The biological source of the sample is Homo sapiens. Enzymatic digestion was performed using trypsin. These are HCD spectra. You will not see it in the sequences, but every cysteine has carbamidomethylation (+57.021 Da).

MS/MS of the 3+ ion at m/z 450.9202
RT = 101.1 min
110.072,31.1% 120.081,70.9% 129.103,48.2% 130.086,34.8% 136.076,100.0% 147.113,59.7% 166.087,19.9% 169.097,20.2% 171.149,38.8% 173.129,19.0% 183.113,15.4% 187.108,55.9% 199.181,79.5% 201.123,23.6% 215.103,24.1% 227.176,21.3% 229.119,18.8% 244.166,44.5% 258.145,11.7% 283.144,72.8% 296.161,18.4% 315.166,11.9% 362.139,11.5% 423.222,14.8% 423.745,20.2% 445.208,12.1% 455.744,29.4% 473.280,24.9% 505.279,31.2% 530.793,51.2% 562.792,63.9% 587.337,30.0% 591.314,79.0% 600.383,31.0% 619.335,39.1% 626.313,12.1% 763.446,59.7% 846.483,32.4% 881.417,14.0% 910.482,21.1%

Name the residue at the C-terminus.
Lysine, i.e. K.

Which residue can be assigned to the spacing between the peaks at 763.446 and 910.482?
The gap comes to 147.036. The residue that fits is methionine (M) with oxidation, residue mass 147.035.

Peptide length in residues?
Length: 11 residues.

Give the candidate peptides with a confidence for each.
ILDVM[Oxidation]YSRLPK (very high)

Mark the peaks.
147.113	y1+
244.166	y2+
600.383	y5+
763.446	y6+
910.482	y7+
455.744	y7++
505.279	y8++
562.792	y9++
619.335	y10++
227.176	b2+
129.103	y1-H2O+
130.086	y1-NH3+
846.483	y7-CH4SO+
423.745	y7-CH4SO++
473.280	y8-CH4SO++
530.793	y9-CH4SO++
587.337	y10-CH4SO++
199.181	a2+
187.108	int DV-CO
201.123	int LD-CO
215.103	int DV
229.119	int LD
362.139	int DVM[Oxidation]
136.076	Y immonium